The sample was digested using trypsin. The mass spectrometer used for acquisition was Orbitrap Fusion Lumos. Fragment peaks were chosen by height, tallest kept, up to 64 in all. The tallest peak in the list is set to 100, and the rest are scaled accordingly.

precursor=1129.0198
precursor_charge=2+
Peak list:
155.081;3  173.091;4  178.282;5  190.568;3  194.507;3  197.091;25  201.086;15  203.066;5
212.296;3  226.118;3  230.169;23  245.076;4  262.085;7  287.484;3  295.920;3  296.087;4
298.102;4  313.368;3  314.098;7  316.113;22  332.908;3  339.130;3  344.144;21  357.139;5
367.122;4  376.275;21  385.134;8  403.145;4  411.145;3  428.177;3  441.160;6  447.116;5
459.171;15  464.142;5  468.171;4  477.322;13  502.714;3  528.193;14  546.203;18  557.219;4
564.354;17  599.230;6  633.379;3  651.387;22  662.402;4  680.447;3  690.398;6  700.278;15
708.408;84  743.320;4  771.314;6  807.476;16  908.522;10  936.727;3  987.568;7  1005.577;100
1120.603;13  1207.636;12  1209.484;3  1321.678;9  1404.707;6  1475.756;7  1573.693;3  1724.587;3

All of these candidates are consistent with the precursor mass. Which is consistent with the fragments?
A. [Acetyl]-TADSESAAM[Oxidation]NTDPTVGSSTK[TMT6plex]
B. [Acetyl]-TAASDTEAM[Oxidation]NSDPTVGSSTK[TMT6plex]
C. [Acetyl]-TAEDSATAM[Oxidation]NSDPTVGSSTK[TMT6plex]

Selected: C, [Acetyl]-TAEDSATAM[Oxidation]NSDPTVGSSTK[TMT6plex]. The b and y ions that match come to 10 for A, 11 for B and 14 for C.

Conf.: 0.99
Annotated peaks: int(AT-18) 155.081, int(AT) 173.091, b2-18 197.091, int(AE) 201.086, int(DS) 203.066, tag ion 230.169, int(ED) 245.076, int(M[Oxidation]N) 262.085, int(AED-18) 298.102, int(AED) 316.113, b3 344.144, y1 376.275, int(AEDS) 403.145, b4-18 441.160, b4 459.171, int(M[Oxidation]NSD) 464.142, y2 477.322, b5-18 528.193, b5 546.203, y3 564.354, b6-18 599.230, y4-18 633.379, y4 651.387, y5-18 690.398, b7-18 700.278, y5 708.408, b8-18 771.314, y6 807.476, y7 908.522, y8-18 987.568, y8 1005.577, y9 1120.603, y10 1207.636, y11 1321.678, y12-64 1404.707, y13-64 1475.756